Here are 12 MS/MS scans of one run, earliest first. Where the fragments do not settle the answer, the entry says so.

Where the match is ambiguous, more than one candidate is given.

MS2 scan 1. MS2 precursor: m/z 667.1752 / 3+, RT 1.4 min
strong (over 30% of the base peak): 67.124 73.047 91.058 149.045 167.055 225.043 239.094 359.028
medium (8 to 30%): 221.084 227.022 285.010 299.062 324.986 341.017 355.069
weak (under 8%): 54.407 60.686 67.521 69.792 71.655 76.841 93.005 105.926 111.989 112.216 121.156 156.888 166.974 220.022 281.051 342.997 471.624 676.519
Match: none found

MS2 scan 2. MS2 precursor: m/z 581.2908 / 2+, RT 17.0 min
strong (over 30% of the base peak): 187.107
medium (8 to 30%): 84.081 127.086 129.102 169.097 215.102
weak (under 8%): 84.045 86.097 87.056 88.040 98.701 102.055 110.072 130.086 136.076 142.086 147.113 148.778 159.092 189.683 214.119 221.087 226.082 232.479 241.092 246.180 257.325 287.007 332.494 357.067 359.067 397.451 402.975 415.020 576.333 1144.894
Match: DVAGNEGTATVK
ID confidence: moderate
Assignments:
187.107	a2
215.102	b2
84.081	immonium K-NH3
129.102	y1-H2O
576.333	y6
130.086	y1-NH3
147.113	y1
88.040	a1
87.056	immonium N
102.055	immonium E
246.180	y2
84.045	immonium E-H2O

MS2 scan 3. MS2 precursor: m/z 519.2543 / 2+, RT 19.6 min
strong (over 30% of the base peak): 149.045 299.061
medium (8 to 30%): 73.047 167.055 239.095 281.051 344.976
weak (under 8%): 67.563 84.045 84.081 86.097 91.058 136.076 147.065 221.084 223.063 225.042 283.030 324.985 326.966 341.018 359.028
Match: QNEYLTNR
ID confidence: low
Assignments:
84.045	immonium E-H2O
86.097	immonium L/I
136.076	immonium Y

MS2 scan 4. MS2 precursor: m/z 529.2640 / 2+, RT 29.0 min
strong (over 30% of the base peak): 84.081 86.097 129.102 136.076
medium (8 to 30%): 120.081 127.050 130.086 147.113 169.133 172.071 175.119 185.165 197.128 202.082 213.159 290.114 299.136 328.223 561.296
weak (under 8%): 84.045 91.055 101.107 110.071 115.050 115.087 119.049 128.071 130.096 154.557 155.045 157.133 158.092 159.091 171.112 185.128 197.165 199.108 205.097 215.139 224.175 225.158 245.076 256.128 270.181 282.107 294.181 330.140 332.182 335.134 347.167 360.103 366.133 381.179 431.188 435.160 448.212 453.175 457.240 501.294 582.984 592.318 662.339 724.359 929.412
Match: KLDEDYFK
ID confidence: low
Assignments:
84.081	immonium K-NH3
136.076	immonium Y
129.102	y1-H2O
86.097	immonium L/I
120.081	immonium F
130.086	y1-NH3
147.113	y1
360.103	int(DED)
294.181	y2
101.107	a1
457.240	y3
225.158	b2-NH3
224.175	b2-H2O
84.045	immonium E-H2O
929.412	y7
Likely interfering peptide: GNYYLTGDR/2 at m/z 529.75, with b2 172.071, y1 175.119, b3 335.134, y3 347.167, y4 448.212, y5 561.296, y6 724.359

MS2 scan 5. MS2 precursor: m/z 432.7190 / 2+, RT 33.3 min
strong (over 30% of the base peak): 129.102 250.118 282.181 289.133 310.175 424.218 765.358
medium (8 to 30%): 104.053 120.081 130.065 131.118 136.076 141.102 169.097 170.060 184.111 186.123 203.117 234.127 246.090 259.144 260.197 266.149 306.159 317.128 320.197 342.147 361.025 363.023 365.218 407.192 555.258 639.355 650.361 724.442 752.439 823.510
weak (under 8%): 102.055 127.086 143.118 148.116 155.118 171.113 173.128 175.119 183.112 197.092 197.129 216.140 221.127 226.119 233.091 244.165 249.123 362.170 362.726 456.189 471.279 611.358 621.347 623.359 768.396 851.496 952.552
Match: no reliable match

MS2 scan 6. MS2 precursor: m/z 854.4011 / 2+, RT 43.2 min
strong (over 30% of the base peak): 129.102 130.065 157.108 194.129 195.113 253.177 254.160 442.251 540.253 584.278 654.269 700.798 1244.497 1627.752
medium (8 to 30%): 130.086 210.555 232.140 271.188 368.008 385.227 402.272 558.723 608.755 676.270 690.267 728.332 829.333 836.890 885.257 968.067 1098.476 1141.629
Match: unassigned

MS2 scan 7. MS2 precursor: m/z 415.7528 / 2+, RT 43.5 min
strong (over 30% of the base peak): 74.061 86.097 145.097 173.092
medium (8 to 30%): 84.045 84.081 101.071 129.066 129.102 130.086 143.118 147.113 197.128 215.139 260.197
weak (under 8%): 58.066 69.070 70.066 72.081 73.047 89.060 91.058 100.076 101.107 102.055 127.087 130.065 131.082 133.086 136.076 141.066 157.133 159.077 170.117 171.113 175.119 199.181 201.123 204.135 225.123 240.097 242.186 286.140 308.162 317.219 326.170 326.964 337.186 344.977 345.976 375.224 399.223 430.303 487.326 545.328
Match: EITGLGLK
ID confidence: moderate
Assignments:
86.097	immonium L/I
74.061	immonium T
147.113	y1
129.102	y1-H2O
215.139	a2
84.081	immonium K-NH3
84.045	immonium E-H2O
130.086	y1-NH3
260.197	y2
317.219	y3
102.055	a1
487.326	y5
225.123	b2-H2O
242.186	y2-H2O
430.303	y4
326.170	b3-H2O
101.107	immonium K

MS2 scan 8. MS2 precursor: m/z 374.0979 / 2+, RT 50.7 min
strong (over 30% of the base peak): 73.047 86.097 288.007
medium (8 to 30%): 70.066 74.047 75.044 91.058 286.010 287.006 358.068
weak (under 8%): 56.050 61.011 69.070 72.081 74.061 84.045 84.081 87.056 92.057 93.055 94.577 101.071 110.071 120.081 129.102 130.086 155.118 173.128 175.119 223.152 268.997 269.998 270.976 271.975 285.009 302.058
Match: no confident match

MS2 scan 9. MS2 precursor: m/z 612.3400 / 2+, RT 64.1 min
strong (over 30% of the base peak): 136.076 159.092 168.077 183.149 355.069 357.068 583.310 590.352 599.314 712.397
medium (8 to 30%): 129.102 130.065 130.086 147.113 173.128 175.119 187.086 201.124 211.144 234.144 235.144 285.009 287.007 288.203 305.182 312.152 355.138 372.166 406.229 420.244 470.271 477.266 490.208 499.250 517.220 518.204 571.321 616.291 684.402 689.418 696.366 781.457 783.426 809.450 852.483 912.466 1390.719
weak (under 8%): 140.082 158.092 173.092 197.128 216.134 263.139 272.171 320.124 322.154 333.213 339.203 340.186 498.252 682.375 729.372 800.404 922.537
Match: ALNNVSLHIDK
ID confidence: very low
Alternatives: EIPQHTKGVSK - very low
Assignments (best match):
599.314	b6
712.397	b7
571.321	a6
129.102	y1-H2O
684.402	a7
147.113	y1
130.086	y1-NH3

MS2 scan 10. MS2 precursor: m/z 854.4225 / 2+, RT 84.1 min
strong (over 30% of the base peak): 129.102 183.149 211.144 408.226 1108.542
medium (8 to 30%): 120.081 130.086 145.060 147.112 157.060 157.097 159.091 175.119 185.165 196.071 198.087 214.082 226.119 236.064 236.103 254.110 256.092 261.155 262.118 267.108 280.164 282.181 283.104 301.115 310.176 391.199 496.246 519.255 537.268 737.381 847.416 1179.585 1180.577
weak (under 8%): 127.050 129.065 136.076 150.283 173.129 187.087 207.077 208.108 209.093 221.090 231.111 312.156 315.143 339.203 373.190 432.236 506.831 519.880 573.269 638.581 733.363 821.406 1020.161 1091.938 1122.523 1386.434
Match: GSSSPIAGWQSLEFNK
ID confidence: very high
Mass error: +2.4 ppm | Bonds covered: 8 of 15 | Source protein: Heparinase II/III-like family protein (BG04_3375, A0A0B6AMV6) | Residues: 541-556 | Residues whose order the peaks leave open: G1-S2, S3-I6, G8-Q10, S11-L12
Assignments:
408.226	y3
129.102	y1-H2O
1108.542	y9
261.155	y2
159.091	immonium W
145.060	b2
147.112	y1
737.381	y6
120.081	immonium F
282.181	int(PIA)
537.268	y4
130.086	y1-NH3
1179.585	y10
519.255	y4-H2O
214.082	b3-H2O
301.115	b4-H2O
391.199	y3-NH3
339.203	int(PIAG)
127.050	b2-H2O
315.143	int(AGW)

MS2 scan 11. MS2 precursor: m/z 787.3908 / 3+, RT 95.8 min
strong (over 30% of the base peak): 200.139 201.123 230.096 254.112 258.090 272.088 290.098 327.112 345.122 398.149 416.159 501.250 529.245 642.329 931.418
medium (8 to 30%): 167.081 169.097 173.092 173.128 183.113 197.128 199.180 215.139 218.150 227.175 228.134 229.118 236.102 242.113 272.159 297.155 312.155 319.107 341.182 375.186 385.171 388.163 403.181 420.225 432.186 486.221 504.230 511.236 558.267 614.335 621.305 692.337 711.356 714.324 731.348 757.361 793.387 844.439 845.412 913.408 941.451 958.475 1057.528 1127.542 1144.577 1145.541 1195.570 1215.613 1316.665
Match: no peptide assigned

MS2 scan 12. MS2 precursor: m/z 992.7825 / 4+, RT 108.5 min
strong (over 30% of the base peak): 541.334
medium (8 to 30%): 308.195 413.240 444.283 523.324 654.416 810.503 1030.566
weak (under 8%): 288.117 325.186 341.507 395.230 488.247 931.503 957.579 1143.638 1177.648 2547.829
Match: AAYSIDSIDNTVLPSVAGHPTAIVFLTADAFGVLPPISK
ID confidence: low
Assignments:
541.334	y5
654.416	y6
523.324	y5-H2O
308.195	int(LPP)
444.283	y4
810.503	y8
488.247	b5-H2O
1143.638	y11
288.117	int(TAD)
957.579	y9
395.230	int(PPIS)

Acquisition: Sample from Priestia megaterium NBRC 15308 = ATCC 14581. Proteomic analysis of Priestia megaterium cells on a Q Exactive mass spectrometer. Sample conditions: strain: NBRC 15308 (ATCC 14581). Digestion of the proteins employed trypsin. Note that the instrument was Q Exactive.